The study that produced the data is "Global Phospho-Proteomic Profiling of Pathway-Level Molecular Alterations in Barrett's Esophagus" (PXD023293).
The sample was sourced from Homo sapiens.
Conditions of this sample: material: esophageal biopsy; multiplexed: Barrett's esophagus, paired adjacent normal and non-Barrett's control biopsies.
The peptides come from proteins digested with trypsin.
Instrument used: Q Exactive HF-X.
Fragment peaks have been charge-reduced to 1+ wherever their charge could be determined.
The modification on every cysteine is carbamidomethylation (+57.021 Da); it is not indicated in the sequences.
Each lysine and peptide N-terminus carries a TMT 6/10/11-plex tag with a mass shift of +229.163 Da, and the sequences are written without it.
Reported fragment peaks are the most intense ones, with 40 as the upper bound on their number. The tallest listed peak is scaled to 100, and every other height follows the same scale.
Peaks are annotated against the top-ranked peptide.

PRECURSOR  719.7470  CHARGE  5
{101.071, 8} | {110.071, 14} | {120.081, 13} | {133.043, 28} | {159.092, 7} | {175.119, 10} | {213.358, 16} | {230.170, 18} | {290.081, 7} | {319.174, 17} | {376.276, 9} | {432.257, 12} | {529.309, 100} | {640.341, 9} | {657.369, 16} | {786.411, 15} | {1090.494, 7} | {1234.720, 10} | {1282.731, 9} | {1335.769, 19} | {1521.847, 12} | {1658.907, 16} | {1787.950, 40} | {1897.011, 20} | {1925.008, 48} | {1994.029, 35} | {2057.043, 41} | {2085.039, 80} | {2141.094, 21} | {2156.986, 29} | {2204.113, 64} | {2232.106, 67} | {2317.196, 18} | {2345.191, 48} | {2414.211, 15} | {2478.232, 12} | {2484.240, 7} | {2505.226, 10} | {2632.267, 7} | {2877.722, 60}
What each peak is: 175.119 y1+, 319.174 y3+, 432.257 y4+, 529.309 y5+, 657.369 y6+, 786.411 y7+, 1090.494 y10+, 1234.720 b7+, 1335.769 b8+, 1521.847 b9+, 1658.907 b10+, 1787.950 b11+, 1925.008 b12+, 2085.039 b13+, 2232.106 b14+, 2345.191 b15+, 2505.226 b16+, 640.341 y6-NH3+, 2632.267 b18-NH3+, 1897.011 a12+, 2057.043 a13+, 2204.113 a14+, 2317.196 a15+, 290.081 internal CE, 101.071 imm(Q), 110.071 imm(H), 120.081 imm(F), 133.043 imm(C(cam)), 159.092 imm(W), 230.170 cleaved tag
Peptide: KLEYGGQTWHEHCFLCSGCEQPLGSR - 0.99
Molecular formula: C150[13C]8H238N42[15N]2O46S3
Calculated monoisotopic mass: 3593.7008 Da
Precursor mass error: -0.6 ppm
Explained intensity: 78%
Backbone bonds with an ion: 16 of 25
Source protein: Four and a half LIM domains protein 3 (FHL3, Q13643)
Protein positions: 114-139
Species: Homo sapiens
Observed mass: 3593.699 Da
Order taken from the database: K1-Q7, S17-C19, G24-S25